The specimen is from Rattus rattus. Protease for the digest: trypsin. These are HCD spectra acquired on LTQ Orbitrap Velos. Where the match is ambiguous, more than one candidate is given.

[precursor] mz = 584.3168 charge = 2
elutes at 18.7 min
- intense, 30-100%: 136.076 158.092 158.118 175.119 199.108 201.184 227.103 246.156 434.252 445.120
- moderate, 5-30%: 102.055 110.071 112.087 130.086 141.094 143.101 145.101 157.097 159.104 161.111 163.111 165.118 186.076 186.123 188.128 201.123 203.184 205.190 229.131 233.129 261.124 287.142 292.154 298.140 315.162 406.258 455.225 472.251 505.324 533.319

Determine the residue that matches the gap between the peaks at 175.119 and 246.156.
A residue mass of 71.037, that of alanine (A), matches the observed gap of 71.037.

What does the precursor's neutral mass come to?
The neutral mass is 1166.619 Da, from (m/z − 1.00728) × 2.

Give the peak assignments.
- 175.12: y(1) +R
- 246.16: y(2) +A
- 472.25: y(4) +PE
- 434.25: b(1) +[+304.2054]-E
- 533.32: b(2) +V
- 158.09: y(1)-NH3
- 229.13: y(2)-NH3
- 455.23: y(4)-NH3
- 406.26: a(1)
- 505.32: a(2)
- 199.11: int. PE-CO
- 227.10: int. PE
- 233.13: int. YP-CO
- 261.12: int. YP
- 298.14: int. PEA
- 102.06: immonium E
- 112.09: immonium R-NH3
- 136.08: immonium Y

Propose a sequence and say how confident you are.
[+304.2054]-EVYPEAR 99%

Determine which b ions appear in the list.
b1 and b2.

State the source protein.
18 kDa Sin3-associated polypeptide (Sap18, A0ABK0LBN4, Rattus norvegicus), residues 96 to 102; it is shared, with other genes numbering 1.

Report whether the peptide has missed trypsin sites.
None were missed.

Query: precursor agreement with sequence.
Theory gives m/z 584.3192; the error is then -4.1 ppm.